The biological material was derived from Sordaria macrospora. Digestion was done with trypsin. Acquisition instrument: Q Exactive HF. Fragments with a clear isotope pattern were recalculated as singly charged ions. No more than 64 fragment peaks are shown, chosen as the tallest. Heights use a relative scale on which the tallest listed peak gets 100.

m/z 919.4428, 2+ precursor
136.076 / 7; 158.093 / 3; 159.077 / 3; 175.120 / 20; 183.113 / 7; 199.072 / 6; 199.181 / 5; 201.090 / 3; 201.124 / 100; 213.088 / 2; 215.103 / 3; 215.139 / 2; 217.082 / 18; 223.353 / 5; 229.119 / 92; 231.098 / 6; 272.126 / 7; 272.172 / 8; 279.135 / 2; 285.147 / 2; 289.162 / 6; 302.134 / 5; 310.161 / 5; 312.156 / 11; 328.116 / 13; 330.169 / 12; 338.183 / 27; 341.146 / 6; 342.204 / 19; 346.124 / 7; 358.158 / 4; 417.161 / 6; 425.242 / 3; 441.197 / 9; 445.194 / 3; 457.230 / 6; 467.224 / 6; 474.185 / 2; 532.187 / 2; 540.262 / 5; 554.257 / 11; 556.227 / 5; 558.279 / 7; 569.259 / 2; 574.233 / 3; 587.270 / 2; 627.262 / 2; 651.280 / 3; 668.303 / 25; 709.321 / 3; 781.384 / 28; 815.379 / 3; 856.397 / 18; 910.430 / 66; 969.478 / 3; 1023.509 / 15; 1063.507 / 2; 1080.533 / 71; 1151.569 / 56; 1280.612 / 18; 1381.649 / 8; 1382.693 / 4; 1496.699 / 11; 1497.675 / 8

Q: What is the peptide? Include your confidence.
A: DLIDTEAGIELNSEYR - firm, 99%

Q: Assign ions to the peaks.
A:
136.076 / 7 immonium Y; 158.093 / 3 y1-NH3; 159.077 / 3 ?; 175.120 / 20 y1; 183.113 / 7 ?; 199.072 / 6 int. DT-H2O; 199.181 / 5 ?; 201.090 / 3 ?; 201.124 / 100 a2; 213.088 / 2 int. TE-H2O; 215.103 / 3 ?; 215.139 / 2 ?; 217.082 / 18 int. DT; 223.353 / 5 ?; 229.119 / 92 b2; 231.098 / 6 int. TE; 272.126 / 7 ?; 272.172 / 8 ?; 279.135 / 2 ?; 285.147 / 2 ?; 289.162 / 6 ?; 302.134 / 5 int. TEA; 310.161 / 5 ?; 312.156 / 11 int. IDT-H2O; 328.116 / 13 int. DTE-H2O; 330.169 / 12 int. IDT; 338.183 / 27 y2; 341.146 / 6 ?; 342.204 / 19 b3; 346.124 / 7 int. DTE; 358.158 / 4 ?; 417.161 / 6 int. DTEA; 425.242 / 3 ?; 441.197 / 9 ?; 445.194 / 3 ?; 457.230 / 6 b4; 467.224 / 6 y3; 474.185 / 2 ?; 532.187 / 2 ?; 540.262 / 5 b5-H2O; 554.257 / 11 y4; 556.227 / 5 ?; 558.279 / 7 b5; 569.259 / 2 ?; 574.233 / 3 ?; 587.270 / 2 ?; 627.262 / 2 ?; 651.280 / 3 y5-NH3; 668.303 / 25 y5; 709.321 / 3 ?; 781.384 / 28 y6; 815.379 / 3 b8; 856.397 / 18 ?; 910.430 / 66 y7; 969.478 / 3 ?; 1023.509 / 15 y8; 1063.507 / 2 y9-NH3; 1080.533 / 71 y9; 1151.569 / 56 y10; 1280.612 / 18 y11; 1381.649 / 8 y12; 1382.693 / 4 ?; 1496.699 / 11 y13; 1497.675 / 8 ?

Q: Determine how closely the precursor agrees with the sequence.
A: The calculated m/z equals 919.4443; accordingly, the error equals -1.7 ppm.